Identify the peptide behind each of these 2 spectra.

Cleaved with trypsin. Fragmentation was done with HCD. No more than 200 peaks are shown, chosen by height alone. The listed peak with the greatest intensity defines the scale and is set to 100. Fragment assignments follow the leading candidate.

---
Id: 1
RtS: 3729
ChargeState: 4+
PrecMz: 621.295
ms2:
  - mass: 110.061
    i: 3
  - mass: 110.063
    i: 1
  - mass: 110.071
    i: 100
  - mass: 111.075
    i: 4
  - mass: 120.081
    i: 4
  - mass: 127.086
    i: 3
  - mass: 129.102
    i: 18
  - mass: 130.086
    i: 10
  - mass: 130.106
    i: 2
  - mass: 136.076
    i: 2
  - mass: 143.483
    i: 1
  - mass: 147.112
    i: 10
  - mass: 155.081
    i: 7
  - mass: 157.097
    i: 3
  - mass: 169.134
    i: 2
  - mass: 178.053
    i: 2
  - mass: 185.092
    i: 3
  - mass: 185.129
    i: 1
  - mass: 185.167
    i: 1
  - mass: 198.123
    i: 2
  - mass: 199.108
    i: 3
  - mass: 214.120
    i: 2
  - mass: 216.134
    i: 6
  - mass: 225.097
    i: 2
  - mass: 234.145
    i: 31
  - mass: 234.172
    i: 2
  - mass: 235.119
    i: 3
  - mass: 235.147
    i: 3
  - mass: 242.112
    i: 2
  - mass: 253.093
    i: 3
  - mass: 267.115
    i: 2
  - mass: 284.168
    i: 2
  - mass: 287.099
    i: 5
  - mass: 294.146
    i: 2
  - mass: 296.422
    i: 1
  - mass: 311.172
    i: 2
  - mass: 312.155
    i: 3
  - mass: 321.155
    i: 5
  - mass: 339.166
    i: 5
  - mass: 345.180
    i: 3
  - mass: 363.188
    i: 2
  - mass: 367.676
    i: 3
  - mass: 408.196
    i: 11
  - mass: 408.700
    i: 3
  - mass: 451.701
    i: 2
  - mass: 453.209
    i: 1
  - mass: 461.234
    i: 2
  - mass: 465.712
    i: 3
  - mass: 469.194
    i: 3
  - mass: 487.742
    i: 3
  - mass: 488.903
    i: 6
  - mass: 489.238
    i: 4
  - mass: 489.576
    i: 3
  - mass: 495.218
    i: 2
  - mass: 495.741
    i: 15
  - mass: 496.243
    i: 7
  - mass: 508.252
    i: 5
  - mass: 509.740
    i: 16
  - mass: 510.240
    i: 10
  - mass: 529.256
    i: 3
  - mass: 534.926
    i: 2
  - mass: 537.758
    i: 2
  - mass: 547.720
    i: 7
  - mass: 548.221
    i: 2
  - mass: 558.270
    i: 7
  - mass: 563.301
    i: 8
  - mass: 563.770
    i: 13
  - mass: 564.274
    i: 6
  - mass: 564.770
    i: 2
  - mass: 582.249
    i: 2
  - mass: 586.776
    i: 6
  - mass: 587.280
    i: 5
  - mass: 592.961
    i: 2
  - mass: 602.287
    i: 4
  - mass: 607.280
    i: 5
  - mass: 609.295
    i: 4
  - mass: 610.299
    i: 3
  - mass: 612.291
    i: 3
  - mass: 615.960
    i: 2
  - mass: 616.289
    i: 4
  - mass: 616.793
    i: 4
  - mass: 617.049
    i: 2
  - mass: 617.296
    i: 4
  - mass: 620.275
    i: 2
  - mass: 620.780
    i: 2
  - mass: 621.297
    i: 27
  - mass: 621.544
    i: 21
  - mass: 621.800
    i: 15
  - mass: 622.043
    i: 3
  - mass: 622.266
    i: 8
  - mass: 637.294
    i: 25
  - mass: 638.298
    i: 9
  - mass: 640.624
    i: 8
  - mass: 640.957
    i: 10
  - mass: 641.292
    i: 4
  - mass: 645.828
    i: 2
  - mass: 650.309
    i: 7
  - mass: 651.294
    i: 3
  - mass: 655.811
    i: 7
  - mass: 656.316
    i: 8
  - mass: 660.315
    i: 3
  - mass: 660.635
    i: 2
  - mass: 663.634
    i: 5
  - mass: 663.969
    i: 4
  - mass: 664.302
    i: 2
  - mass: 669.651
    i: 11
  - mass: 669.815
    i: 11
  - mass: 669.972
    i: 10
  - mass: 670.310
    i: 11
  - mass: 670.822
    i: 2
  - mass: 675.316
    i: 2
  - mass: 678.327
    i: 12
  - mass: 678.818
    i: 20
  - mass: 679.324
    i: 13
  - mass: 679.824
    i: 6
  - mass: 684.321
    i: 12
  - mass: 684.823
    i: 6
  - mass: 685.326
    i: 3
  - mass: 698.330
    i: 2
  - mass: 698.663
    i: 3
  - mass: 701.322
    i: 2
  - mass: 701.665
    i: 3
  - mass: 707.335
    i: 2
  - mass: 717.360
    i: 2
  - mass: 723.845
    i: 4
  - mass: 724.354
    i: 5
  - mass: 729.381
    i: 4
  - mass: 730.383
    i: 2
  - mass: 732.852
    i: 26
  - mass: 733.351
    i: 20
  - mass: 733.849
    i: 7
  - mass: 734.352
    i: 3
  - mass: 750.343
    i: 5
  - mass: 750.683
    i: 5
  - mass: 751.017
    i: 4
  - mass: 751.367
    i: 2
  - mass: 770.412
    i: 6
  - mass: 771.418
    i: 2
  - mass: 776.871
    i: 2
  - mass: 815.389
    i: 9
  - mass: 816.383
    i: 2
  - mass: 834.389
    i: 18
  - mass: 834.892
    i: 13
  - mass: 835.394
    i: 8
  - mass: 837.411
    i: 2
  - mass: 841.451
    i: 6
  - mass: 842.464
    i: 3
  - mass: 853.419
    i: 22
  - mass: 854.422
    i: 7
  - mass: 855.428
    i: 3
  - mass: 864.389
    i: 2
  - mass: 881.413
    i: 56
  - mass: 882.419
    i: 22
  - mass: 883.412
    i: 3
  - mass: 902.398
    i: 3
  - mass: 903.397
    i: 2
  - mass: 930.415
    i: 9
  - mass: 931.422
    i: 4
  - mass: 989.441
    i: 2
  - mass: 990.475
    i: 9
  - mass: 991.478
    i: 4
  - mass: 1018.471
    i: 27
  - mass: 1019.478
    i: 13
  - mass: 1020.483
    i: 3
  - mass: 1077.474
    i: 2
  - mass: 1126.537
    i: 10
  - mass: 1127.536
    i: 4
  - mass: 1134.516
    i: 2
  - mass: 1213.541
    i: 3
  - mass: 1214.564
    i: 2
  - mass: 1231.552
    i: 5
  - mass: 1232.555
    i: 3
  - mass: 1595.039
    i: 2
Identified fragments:
- y1, 147.112
- y2, 234.145
- y3, 363.188
- y5, 563.301
- y6, 678.327
- y7, 815.389
- y7++, 408.196
- y8, 930.415
- y8++, 465.712
- y10, 1126.537
- y10++, 563.770
- y11++, 607.280
- y12++, 655.811
- y13++, 684.321
- y14++, 732.852
- y14+++, 488.903
- y17+++, 615.960
- b4, 508.252
- b5, 637.294
- b6++, 367.676
- b7, 881.413
- b8, 1018.471
- b8++, 509.740
- b9++, 558.270
- b10++, 586.776
- b12++, 678.818
- b14++, 776.871
- b15++, 834.389
- b16+++, 602.287
- b17+++, 640.624
- b19+++, 707.335
- b20+++, 750.343
- y1-H2O, 129.102
- y1-NH3, 130.086
- y2-H2O, 216.134
- y3-H2O, 345.180
- y6-H2O, 660.315
- y13-H2O++, 675.316
- y14-H2O++, 723.845
- b7-NH3, 864.389
- b12-H2O++, 669.815
- a5, 609.295
- a7, 853.419
- a8, 990.475
- p++++, 621.297
- internal PG-CO, 127.086
- internal PG, 155.081
- internal PS-CO, 157.097
- internal PS, 185.092
- internal DH-CO, 225.097
- internal HP, 235.119
- internal GPS, 242.112
- internal DH, 253.093
- internal PVD, 312.155
- internal PGPS, 339.166
- internal HDSL, 453.209
- immonium H, 110.071
- immonium F, 120.081
- immonium Y, 136.076
- immonium H iso1, 111.075
- y1-H2O iso1, 130.106
- y2 iso1, 235.147
- y7++ iso1, 408.700
- y14+++ iso1, 489.238
- y14+++ iso2, 489.576
- b8++ iso1, 510.240
- y10++ iso1, 564.274
- y10++ iso2, 564.770
- b10++ iso1, 587.280
- a5 iso1, 610.299
- y17+++ iso1, 616.289
- p++++ iso1, 621.544
- p++++ iso2, 621.800
- b5 iso1, 638.298
- b17+++ iso1, 640.957
- b17+++ iso2, 641.292
- y12++ iso1, 656.316
- b12-H2O++ iso1, 670.310
- b12++ iso1, 679.324
- b12++ iso2, 679.824
- y13++ iso1, 684.823
- y13++ iso2, 685.326
- y14++ iso1, 733.351
- y14++ iso2, 733.849
- y14++ iso3, 734.352
- b20+++ iso1, 750.683
- b20+++ iso2, 751.017
- b15++ iso1, 834.892
- b15++ iso2, 835.394
- a7 iso1, 854.422
- a7 iso2, 855.428
- b7 iso1, 882.419
- y8 iso1, 931.422
- a8 iso1, 991.478
- b8 iso1, 1019.478
- b8 iso2, 1020.483
- y10 iso1, 1127.536
Proposed peptide: RTSYEPFHPGPSPVDHDSLESK [firm, 99%]
Explained intensity: 79% | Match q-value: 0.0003

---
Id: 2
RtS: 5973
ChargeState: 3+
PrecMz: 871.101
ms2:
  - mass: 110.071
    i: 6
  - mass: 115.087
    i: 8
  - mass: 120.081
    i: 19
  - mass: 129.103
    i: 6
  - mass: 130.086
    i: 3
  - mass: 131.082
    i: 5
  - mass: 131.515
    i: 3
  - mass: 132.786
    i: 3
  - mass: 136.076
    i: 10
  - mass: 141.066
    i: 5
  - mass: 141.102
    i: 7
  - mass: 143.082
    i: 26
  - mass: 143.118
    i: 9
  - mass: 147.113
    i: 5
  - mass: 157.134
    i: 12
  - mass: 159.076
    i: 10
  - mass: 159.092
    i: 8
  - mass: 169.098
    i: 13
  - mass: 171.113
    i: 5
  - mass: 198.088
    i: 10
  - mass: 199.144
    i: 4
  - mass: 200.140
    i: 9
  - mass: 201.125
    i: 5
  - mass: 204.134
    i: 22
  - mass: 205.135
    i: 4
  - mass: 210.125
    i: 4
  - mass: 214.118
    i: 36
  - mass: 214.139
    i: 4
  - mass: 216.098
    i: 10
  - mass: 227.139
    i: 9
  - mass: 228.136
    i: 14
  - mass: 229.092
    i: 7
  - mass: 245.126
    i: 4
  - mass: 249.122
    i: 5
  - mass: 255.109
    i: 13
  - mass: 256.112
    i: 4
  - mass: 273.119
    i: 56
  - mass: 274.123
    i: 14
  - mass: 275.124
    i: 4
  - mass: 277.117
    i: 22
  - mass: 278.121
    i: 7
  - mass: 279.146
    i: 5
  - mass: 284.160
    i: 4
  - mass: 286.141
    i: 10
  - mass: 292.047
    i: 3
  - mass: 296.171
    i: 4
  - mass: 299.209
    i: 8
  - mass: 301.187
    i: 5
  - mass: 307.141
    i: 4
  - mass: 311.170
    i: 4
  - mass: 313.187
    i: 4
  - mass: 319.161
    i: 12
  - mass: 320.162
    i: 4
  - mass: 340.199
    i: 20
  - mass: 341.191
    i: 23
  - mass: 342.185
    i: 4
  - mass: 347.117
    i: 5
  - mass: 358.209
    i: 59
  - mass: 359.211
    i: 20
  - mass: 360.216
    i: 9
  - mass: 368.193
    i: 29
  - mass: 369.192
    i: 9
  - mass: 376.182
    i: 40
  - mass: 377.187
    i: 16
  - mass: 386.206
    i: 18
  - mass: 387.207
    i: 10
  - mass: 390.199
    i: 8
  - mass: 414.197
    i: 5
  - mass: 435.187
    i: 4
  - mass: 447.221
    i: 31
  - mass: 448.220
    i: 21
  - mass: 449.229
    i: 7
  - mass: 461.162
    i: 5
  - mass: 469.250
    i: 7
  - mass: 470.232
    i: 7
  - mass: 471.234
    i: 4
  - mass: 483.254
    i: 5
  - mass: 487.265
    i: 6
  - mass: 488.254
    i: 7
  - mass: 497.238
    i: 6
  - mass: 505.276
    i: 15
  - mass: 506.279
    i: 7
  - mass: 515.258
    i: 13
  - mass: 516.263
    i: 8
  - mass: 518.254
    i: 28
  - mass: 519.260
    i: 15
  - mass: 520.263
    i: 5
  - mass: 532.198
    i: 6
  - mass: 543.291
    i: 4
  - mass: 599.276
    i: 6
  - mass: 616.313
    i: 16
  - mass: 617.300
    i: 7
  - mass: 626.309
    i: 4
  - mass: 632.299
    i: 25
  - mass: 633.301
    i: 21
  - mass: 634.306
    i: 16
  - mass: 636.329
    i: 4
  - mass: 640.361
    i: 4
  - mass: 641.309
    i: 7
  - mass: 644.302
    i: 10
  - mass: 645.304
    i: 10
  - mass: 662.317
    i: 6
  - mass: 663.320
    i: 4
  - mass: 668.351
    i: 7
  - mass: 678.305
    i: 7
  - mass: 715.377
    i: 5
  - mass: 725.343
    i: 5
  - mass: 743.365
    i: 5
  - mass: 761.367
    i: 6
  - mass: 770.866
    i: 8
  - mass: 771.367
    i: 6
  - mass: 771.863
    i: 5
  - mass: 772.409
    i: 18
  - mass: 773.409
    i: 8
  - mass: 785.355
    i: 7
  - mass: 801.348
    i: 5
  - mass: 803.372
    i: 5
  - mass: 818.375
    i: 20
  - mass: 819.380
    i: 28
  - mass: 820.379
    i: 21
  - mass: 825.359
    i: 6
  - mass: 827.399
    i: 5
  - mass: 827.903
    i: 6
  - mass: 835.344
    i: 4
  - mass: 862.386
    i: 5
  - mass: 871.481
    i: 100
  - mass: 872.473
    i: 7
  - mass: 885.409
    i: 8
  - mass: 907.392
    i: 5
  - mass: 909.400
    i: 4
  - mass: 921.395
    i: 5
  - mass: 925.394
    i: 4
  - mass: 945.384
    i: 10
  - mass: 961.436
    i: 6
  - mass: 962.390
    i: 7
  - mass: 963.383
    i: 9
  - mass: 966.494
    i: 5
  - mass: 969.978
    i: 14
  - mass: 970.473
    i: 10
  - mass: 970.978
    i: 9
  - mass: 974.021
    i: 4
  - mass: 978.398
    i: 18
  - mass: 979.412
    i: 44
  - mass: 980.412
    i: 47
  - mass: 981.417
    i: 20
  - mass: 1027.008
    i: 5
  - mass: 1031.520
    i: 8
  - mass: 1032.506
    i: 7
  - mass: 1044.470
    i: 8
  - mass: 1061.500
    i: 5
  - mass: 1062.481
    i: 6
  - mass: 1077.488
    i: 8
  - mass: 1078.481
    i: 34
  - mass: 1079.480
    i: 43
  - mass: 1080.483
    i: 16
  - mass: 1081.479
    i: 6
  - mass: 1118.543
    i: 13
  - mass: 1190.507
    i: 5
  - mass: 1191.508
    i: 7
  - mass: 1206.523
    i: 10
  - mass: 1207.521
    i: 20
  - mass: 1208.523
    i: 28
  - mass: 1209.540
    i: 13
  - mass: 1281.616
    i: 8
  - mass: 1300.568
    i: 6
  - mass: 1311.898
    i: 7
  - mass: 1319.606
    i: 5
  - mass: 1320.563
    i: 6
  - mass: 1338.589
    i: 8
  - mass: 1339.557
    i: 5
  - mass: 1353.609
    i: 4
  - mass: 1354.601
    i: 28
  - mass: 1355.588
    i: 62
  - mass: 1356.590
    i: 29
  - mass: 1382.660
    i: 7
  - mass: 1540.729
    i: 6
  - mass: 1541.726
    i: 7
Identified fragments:
- y1, 147.113
- y2, 204.134
- y3, 341.191
- y4, 469.250
- y5, 616.313
- y6, 715.377
- y7, 772.409
- y9, 1031.520
- y10, 1118.543
- y11, 1281.616
- y11++, 641.309
- y12, 1382.660
- y14, 1540.729
- y14++, 770.866
- y15++, 827.399
- y18++, 969.978
- b5++, 245.126
- y1-H2O, 129.103
- y1-NH3, 130.086
- y11-H2O++, 632.299
- immonium H, 110.071
- immonium F, 120.081
- immonium Y, 136.076
- y14++ iso1, 771.367
- y14++ iso2, 771.863
- y7 iso1, 773.409
- y15++ iso1, 827.903
- y18++ iso1, 970.473
- y18++ iso2, 970.978
- y14 iso1, 1541.726
Proposed peptide: M[Oxidation]AKAAAIGIDLGTTYSC[Carbamidomethyl]VGVFQHGK [good, 90%]
Explained intensity: 14% | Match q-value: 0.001